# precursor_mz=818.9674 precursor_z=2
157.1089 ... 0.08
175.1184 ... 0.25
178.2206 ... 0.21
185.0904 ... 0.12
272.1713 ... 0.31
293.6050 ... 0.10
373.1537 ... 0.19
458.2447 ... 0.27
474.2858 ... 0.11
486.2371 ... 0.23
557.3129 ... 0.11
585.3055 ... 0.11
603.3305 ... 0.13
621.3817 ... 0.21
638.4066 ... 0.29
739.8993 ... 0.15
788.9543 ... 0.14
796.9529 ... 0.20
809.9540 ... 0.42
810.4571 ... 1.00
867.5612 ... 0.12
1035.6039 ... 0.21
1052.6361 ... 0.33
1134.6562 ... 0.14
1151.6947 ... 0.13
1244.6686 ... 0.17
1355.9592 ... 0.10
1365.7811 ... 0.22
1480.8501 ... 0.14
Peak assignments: [(175.12, "y(1)"), (272.17, "y(2)"), (638.41, "y(5)"), (867.56, "y(7)"), (1052.64, "y(9)"), (1151.69, "y(10)"), (185.09, "b(2)"), (373.15, "b(4)"), (486.24, "b(5)"), (585.31, "b(6)"), (1365.78, "b(13)"), (157.11, "y(1)-H2O"), (621.38, "y(5)-NH3"), (1035.60, "y(9)-NH3"), (1134.66, "y(10)-NH3"), (458.24, "a(5)"), (557.31, "a(6)"), (809.95, "prec-H2O^2"), (810.46, "prec-NH3^2")]
Peptide call: PSMGLVANTKPIRPR [very high, 99%]
Modified residues: none
Formula: C71H125N23O19S
Monoisotopic mass: 1635.9243 Da
Error: -2.5 ppm
Bond coverage: 8 of 14
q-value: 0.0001
Protein: Monocarboxylate transporter 1 (SLC16A1, P53985)
Residues: 314-328
Taxon: Homo sapiens
Order not shown by the fragments: P1-S2, M3-G4, A7-N8, T9-K10, P11-R13

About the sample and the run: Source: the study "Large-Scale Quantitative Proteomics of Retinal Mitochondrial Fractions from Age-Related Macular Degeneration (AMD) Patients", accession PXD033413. In terms of species, the sample is from Homo sapiens. Sample details: material: retinal pigment epithelium, organelle-enriched fraction; clinical group: no AMD (Minnesota Grading System stage 1). Digest: trypsin. The mass spectrometer was Orbitrap Fusion Lumos.